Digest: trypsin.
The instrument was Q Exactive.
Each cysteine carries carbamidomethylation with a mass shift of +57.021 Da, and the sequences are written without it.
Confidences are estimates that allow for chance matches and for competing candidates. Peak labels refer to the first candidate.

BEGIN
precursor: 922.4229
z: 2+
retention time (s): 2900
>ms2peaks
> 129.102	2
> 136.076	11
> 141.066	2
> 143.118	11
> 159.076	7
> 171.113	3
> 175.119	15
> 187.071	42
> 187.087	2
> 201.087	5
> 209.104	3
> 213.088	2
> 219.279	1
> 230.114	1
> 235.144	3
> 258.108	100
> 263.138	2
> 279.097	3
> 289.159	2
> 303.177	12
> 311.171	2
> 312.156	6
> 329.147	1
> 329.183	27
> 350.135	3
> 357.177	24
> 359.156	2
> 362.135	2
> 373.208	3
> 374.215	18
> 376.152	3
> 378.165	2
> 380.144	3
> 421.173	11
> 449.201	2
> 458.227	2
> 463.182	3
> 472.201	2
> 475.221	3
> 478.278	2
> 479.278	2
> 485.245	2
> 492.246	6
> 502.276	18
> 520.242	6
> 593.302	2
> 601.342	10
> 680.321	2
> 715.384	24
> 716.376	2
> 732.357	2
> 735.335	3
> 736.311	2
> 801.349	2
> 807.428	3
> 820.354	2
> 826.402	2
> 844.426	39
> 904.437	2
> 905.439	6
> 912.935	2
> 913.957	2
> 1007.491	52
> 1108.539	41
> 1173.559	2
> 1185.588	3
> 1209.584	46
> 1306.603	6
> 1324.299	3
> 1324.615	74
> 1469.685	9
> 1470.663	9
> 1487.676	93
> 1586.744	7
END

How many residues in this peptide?
Residues: 17.

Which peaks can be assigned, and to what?
y1: 175.119
y3: 303.177
y4: 374.215
y5: 502.276
y6: 601.342
y7: 715.384
y8: 844.426
y9: 1007.491
y10: 1108.539
y11: 1209.584
y12: 1324.615
y13: 1487.676
y14: 1586.744
b2: 187.071
b3: 258.108
b4: 357.177
b5: 520.242
b7: 736.311
y5-NH3: 485.245
y12-H2O: 1306.603
y13-H2O^2+: 735.335
a2: 159.076
a3: 230.114
a4: 329.183
a5: 492.246
int. AV-CO: 143.118
int. AV: 171.113
int. EA: 201.087
int. VY-CO: 235.144
int. VY: 263.138
int. YD: 279.097
int. YDT-H2O: 362.135
int. VYD: 378.165
int. YDT: 380.144
int. AVYD: 449.201
immonium Y: 136.076

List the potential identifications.
GEAVYDTTYENVQAGAR
Conf.: 0.99